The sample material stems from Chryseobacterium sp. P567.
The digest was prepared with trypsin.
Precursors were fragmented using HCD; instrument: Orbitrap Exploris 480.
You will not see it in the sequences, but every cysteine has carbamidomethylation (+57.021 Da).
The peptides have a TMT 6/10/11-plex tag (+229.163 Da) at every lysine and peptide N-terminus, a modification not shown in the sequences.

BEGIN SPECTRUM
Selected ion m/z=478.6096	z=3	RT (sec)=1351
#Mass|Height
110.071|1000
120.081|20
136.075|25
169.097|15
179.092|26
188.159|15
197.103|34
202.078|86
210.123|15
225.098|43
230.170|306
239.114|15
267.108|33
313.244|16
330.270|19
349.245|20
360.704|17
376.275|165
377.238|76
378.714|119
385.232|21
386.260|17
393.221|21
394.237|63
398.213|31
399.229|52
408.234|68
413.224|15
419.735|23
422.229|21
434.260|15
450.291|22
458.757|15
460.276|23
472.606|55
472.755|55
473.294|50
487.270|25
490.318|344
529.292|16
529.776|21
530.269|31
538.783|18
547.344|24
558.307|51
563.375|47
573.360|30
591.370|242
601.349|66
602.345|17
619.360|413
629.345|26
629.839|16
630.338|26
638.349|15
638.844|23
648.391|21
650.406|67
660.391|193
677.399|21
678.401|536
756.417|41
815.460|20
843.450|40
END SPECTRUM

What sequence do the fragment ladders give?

The precursor sits at m/z 478.6096 with charge 3+, so the neutral mass is 1432.807 Da.

The y series goes from the C-terminus, and its starting value is water plus a proton (19.018):
y1 376.275: +357.257 = K(+229.16)
y2 490.318: +114.043 = N
y3 619.360: +129.042 = E
y4 756.417: +137.057 = H
y5 843.450: +87.033 = S
Subtracting the last y ion from MH+: 590.36 = an open gap

In the b series, reading runs from the N-terminus and begins at a proton (1.007):
b1 377.238: +376.231 = F with the terminal +229.16
b3 591.370: +214.132 = possibly L/I + T
b4 678.401: +87.031 = S
b5 815.460: +137.059 = H
From: last b ion; to: whole peptide (MH+ - H2O); difference: 600.34 = an open gap

Putting the steps together: F[214.132 Da]SHENK. This is not a full sequence.

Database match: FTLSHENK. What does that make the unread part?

Gap 214.132 -> TL (214.132)
Total: 1432.808 Da calculated, 1432.807 Da from the precursor.

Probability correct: 99%
Annotation: [(110.071, "H immonium"), (120.081, "F immonium"), (197.103, "internal SH-CO"), (225.098, "internal SH"), (230.170, "tag ion"), (239.114, "internal HE-CO"), (267.108, "internal HE"), (349.245, "a1"), (376.275, "y1"), (377.238, "b1"), (378.714, "y4++"), (399.229, "b5-H2O++"), (408.234, "b5++"), (413.224, "y5-H2O++"), (422.229, "y5++"), (450.291, "a2"), (460.276, "b2-H2O"), (472.606, "parent-H2O+++"), (472.755, "b6++"), (473.294, "y2-NH3"), (490.318, "y2"), (529.292, "y7++"), (529.776, "b7++"), (563.375, "a3"), (573.360, "b3-H2O"), (591.370, "b3"), (601.349, "y3-H2O"), (619.360, "y3"), (650.406, "a4"), (660.391, "b4-H2O"), (678.401, "b4"), (756.417, "y4"), (815.460, "b5"), (843.450, "y5")]